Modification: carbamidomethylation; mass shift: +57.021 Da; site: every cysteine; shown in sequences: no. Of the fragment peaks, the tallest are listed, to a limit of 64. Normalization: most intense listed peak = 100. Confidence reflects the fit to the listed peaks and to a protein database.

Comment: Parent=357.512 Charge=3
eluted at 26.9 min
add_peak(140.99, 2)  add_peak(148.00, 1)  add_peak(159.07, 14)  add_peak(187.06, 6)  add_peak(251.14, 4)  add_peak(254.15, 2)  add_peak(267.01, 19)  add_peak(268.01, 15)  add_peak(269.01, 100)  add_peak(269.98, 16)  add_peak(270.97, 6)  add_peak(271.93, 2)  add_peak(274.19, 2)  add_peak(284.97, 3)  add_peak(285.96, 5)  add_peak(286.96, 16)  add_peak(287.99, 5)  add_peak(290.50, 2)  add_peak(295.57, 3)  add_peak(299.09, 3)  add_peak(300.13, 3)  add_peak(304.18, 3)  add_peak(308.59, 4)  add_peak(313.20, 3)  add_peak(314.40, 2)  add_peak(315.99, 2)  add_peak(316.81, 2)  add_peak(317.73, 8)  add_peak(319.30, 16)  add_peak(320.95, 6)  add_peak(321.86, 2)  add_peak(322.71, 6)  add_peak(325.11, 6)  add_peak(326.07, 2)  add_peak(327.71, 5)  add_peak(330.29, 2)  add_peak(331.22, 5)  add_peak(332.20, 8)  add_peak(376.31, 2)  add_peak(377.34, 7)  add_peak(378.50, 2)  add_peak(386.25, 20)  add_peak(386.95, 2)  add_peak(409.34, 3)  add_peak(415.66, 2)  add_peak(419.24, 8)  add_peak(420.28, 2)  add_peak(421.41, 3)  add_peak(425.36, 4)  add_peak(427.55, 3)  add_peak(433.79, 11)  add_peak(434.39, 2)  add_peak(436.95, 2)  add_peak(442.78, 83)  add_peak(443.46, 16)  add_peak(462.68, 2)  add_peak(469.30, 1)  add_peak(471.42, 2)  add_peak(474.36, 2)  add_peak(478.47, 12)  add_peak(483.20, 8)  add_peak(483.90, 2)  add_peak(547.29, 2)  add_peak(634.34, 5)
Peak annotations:
* 304.18 = y2 +RE
* 274.19 = y4^2 +KD
* 386.25 = y6^2 +HS
* 442.78 = y7^2 +L
* 478.47 = y8^2 +A
* 319.30 = y8^3
* 187.06 = b2 +DA
* 433.79 = y7-18^2
* 159.07 = a2
* 317.73 = y5^2 or b6-18^2
Leading candidate: DALHSKDRE - secure
Modifications: none
Formula: C43H71N15O17
Monoisotopic mass: 1069.5152 Da
Intensity explained: 34%
Organism: Schizosaccharomyces pombe
Order taken from the database: H4-S5, K6-D7, R8-E9

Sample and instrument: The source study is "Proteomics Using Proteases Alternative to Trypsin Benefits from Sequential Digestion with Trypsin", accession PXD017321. The sample is from Schizosaccharomyces pombe OY26. Recorded for this sample: strain: oy26; material: whole cell lysate; extract: in-gel digest with GluC. Digestion protease: Glu-C. Precursors were fragmented using CID; instrument: LTQ Orbitrap Elite. Expect fragment mass errors of up to 0.5 m/z.